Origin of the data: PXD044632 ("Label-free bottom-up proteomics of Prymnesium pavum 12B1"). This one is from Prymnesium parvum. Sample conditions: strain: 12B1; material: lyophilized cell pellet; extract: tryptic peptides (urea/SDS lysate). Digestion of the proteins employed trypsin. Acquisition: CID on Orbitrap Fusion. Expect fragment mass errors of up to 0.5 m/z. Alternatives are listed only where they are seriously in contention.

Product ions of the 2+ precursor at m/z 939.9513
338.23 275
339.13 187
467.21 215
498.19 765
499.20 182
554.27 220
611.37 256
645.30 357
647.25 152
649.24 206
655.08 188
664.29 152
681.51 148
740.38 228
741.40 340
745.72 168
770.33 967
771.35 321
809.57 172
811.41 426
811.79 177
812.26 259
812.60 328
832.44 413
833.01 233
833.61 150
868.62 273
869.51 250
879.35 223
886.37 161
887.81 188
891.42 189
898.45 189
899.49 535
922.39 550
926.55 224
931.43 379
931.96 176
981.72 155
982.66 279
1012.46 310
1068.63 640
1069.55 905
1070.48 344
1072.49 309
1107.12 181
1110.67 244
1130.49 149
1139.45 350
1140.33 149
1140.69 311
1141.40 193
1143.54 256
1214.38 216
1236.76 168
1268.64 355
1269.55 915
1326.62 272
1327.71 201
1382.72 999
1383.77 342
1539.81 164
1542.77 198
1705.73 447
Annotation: 770.33 [y6] | 498.19 [b5] | 1068.63 [y9] | 811.41 [b8] | 931.43 [precursor-H2O^2] | 1268.64 [y11] | 1139.45 [y10] | 771.35 [y6+i] | 338.23 [y2] | 868.62 [b9] | 611.37 [b6] | 740.38 [b7] | 554.27 [y4] | 467.21 [y3] | 898.45 [y7] | 655.08 [y5] | 499.20 [b5+i] | 981.72 [b10] | 1140.33 [y10+i]
Sequences that fit:
#1 TDPAIIEAGLQDTSEYR (99%)
Mods: none
Chemical formula: C80H127N21O31
Intensity explained: 33%
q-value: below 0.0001
Species: Prymnesium parvum
Order not fixed by the main ion series: T1-I5, Y16-R17